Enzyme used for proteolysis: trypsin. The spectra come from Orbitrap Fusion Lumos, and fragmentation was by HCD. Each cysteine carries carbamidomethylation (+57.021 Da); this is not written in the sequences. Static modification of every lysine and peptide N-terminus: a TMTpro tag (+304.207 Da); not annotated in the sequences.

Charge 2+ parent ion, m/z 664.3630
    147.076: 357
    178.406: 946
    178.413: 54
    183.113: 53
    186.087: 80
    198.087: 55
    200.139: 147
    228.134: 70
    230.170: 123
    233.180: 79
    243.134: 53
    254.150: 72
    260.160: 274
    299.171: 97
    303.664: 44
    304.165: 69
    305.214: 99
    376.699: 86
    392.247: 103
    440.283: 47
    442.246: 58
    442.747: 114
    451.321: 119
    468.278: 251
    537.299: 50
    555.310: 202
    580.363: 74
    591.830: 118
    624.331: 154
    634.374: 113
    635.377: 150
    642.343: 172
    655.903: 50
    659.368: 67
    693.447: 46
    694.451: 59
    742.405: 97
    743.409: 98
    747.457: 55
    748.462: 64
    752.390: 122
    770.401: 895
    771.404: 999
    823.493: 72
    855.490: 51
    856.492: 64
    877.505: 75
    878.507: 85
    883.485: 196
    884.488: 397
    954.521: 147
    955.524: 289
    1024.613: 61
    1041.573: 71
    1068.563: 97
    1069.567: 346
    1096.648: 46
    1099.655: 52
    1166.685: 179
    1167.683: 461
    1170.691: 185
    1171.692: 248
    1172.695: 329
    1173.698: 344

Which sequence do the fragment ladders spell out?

Given a precursor m/z of 664.3630 and a charge of 2+, the neutral mass equals 1326.711 Da.

The b-ion series, read from the N-terminus, with a start of 1.007 (one proton):
b1 468.278: +467.271 = Y with the terminal +304.21
b2 555.310: +87.032 = S
b3 642.343: +87.033 = S
b4 770.401: +128.058 = Q
b5 883.485: +113.084 = L/I
b6 954.521: +71.036 = A
b7 1068.563: +114.042 = N
What remains between the final b ion and the whole peptide (MH+, less water)? 241.15 = a gap (could be L/I + Q, in either order)

These singly charged ions give only part of the sequence: YSSQLAN<241.15>. Mass does not tell L from I, so L stands for either.

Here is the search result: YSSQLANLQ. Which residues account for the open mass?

241.15 = LQ (calculated 241.143)
Total: 1326.710 Da calculated, 1326.711 Da from the precursor.

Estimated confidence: confident, 99%
Ions assigned:
| m/z | ion |
|---|---|
| 147.076 | y1 |
| 243.134 | y2-NH3 |
| 260.160 | y2 |
| 299.171 | LAN internal |
| 305.214 | tag ion |
| 440.283 | a1 |
| 468.278 | b1 |
| 537.299 | b2-H2O |
| 555.310 | b2 |
| 624.331 | b3-H2O |
| 642.343 | b3 |
| 742.405 | a4 |
| 752.390 | b4-H2O |
| 770.401 | b4 |
| 855.490 | a5 |
| 883.485 | b5 |
| 954.521 | b6 |
| 1068.563 | b7 |